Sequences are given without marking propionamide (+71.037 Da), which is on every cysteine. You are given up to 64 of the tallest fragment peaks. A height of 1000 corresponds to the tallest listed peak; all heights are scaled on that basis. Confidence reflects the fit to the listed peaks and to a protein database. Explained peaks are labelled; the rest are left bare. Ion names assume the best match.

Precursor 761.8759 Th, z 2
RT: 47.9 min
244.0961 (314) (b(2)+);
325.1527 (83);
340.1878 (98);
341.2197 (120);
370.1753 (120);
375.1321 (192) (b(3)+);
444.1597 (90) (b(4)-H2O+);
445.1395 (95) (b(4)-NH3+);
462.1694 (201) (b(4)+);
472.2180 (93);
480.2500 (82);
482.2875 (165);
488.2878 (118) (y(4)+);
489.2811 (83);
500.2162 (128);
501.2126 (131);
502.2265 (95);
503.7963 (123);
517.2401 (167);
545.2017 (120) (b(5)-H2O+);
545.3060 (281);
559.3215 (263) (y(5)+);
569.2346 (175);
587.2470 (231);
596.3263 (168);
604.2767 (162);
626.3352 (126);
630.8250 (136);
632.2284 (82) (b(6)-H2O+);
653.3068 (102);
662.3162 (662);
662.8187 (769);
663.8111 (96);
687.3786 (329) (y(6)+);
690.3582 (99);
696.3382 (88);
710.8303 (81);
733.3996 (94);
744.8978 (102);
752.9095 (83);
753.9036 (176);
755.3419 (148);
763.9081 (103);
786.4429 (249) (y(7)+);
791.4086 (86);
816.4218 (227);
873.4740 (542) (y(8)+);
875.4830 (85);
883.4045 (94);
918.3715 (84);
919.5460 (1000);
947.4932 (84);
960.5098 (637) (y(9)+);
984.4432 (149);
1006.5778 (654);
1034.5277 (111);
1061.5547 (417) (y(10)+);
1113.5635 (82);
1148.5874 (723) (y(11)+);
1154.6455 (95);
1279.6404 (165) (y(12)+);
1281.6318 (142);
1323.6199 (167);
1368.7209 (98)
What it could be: {"DQMSTSSVQALAER": "fairly confident, 90%"}
Molecular formula: C60H103N19O25S
Monoisotopic mass: 1521.7093 Da
Bond coverage: 9 of 13
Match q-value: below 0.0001
Protein match: Syntaxin-6 (STX6, O43752)
Position in protein: 104-117
Protein's organism: Homo sapiens
Precursor neutral mass: 1521.737 Da
Stretches of unproven order: D1-Q2, L11-R14
Looks chimeric with: DTVCSGVTGAMNVAK (2+, m/z 762.37): 690.3582 is y(7)+; 791.4086 is y(8)+; 947.4932 is y(10)+; 1034.5277 is y(11)+

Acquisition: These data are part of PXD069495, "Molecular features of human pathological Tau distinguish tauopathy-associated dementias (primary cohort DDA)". Organism of origin: Homo sapiens. Experimental condition: material: cerebral cortex; clinical group: Alzheimer disease; extract: sarkosyl-insoluble fraction. The digesting enzyme was trypsin. The mass spectrometer was timsTOF Pro.